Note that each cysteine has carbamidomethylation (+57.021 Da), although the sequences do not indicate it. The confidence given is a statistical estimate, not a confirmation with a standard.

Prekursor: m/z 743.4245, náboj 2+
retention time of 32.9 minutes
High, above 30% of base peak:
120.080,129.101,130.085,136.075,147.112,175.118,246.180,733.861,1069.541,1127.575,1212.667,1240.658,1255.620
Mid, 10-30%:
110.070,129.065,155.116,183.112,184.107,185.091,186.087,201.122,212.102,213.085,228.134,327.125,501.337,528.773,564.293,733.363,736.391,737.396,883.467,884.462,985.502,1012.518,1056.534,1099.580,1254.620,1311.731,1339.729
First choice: VQFLRPEDAALVK (secure, 98%)
Formula: C68H112N18O19
Monoisotopic mass: 1484.8351 Da
Intensity explained: 57%
Bond coverage: 6 of 12
Observed mass: 1484.834 Da
Stretches of unproven order: V1-Q2, F3-D8
Matched peaks: y1 at 147.112, y2 at 246.180, y5 at 501.337, b2 at 228.134, b8 at 985.502, b9 at 1056.534, b9^2 at 528.773, b10 at 1127.575, b10^2 at 564.293, b11 at 1240.658, b12 at 1339.729, y1-18 at 129.101, y1-17 at 130.085, a10 at 1099.580, a11 at 1212.667, a12 at 1311.731, imm F at 120.080

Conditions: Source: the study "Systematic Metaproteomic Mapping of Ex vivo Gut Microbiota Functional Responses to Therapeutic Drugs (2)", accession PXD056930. Sample details: organism: human gut metagenome; material: feces (ex vivo cultured gut microbiota). Digestion was done with trypsin. Mass spectrometer Orbitrap Exploris 480, fragmentation HCD.